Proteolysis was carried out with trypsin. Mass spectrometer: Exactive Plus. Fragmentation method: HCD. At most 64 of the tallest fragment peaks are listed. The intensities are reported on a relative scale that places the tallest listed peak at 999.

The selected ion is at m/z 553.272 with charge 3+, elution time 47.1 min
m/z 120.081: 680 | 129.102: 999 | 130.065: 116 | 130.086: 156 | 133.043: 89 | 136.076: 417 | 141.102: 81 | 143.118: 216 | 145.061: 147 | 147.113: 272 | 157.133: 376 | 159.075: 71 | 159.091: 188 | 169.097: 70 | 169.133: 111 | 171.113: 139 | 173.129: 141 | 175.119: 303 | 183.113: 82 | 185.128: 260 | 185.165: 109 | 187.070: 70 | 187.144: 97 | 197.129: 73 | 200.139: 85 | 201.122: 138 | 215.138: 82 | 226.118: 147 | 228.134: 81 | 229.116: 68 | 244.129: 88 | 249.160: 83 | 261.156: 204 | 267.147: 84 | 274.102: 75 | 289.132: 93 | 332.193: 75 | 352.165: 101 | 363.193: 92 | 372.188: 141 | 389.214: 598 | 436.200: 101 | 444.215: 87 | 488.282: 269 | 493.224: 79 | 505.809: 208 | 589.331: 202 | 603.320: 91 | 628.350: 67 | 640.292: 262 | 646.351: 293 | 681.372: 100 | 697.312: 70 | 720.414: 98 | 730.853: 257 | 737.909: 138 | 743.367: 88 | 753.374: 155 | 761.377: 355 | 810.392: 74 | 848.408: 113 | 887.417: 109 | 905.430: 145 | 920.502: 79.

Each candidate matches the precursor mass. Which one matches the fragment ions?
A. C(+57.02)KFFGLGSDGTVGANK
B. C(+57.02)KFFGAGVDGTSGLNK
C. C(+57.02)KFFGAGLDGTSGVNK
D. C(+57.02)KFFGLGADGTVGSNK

C(+57.02)KFFGLGSDGTVGANK, option A. Matched b and y ions by option: 15 for A, 5 for B, 5 for C and 9 for D.

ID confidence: 0.99
Matched peaks: Imm-F = 120.081 | y1-H2O = 129.102 | y1-NH3 = 130.086 | a1 = 133.043 | int GL-CO = 143.118 | int GS = 145.061 | y1 = 147.113 | int GT = 159.075 | int GL = 171.113 | int TV-CO = 173.129 | int TV-H2O = 183.113 | int TV = 201.122 | int GLG = 228.134 | y2-NH3 = 244.129 | y2 = 261.156 | int DGT = 274.102 | b2 = 289.132 | y3 = 332.193 | int FFG = 352.165 | y4-NH3 = 372.188 | y4 = 389.214 | b3 = 436.200 | y10-H2O²⁺ = 444.215 | y5 = 488.282 | y6 = 589.331 | b5 = 640.292 | y7 = 646.351 | y8-H2O = 743.367 | b6 = 753.374 | y8 = 761.377 | b7 = 810.392 | y9 = 848.408 | y10-H2O = 887.417 | y10 = 905.430